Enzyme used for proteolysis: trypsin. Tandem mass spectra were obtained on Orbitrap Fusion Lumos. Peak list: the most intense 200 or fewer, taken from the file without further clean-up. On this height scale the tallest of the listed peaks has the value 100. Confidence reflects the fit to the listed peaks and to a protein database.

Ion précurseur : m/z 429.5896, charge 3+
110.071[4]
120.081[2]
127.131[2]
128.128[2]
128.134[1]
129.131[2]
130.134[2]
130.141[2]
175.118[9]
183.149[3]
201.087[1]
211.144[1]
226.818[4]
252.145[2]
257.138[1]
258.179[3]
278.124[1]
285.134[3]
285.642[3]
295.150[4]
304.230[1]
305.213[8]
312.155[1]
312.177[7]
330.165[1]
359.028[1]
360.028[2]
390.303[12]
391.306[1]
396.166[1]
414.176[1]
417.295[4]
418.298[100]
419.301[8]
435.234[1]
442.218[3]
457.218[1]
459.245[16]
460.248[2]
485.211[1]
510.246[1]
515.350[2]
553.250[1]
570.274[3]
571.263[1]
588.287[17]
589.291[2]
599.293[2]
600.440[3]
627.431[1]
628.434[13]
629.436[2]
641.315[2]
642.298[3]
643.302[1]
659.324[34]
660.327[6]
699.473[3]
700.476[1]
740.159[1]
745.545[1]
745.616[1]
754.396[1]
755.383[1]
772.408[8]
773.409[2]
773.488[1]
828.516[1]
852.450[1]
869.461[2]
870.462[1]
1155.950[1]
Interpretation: (+304.21)-LPLAEFHR, 0.99
Modified residues: a TMTpro tag on the N-terminus | Chemical formula: C54[13C]7H96N14[15N]2O14 | Monoisotopic mass: 1285.7467 Da | Mass error: +0.2 ppm | Backbone bonds with an ion: 7 of 7 | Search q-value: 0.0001 | Measured neutral mass: 1285.747 Da
Ion assignments: [(175.118, "y1"), (312.177, "y2"), (459.245, "y3"), (588.287, "y4"), (659.324, "y5"), (330.165, "y5^2"), (772.408, "y6"), (869.461, "y7"), (435.234, "y7^2"), (418.298, "b1"), (515.350, "b2"), (628.434, "b3"), (699.473, "b4"), (828.516, "b5"), (295.150, "y2-NH3"), (442.218, "y3-NH3"), (570.274, "y4-H2O"), (571.263, "y4-NH3"), (285.642, "y4-H2O^2"), (641.315, "y5-H2O"), (642.298, "y5-NH3"), (754.396, "y6-H2O"), (755.383, "y6-NH3"), (390.303, "a1"), (600.440, "a3"), (183.149, "PL-CO internal"), (201.087, "AE internal"), (211.144, "PL internal"), (257.138, "FH-CO internal"), (285.134, "FH internal"), (396.166, "EFH-H2O internal"), (414.176, "EFH internal"), (485.211, "AEFH internal"), (110.071, "imm(H)"), (120.081, "imm(F)"), (305.213, "whole tag"), (127.131, "reporter ion"), (128.128, "reporter ion"), (128.134, "reporter ion"), (129.131, "reporter ion"), (130.134, "reporter ion"), (130.141, "reporter ion"), (391.306, "a1 M+1"), (419.301, "b1 M+1"), (460.248, "y3 M+1"), (589.291, "y4 M+1"), (629.436, "b3 M+1"), (643.302, "y5-NH3 M+1"), (660.327, "y5 M+1"), (700.476, "b4 M+1"), (773.409, "y6 M+1"), (870.462, "y7 M+1")]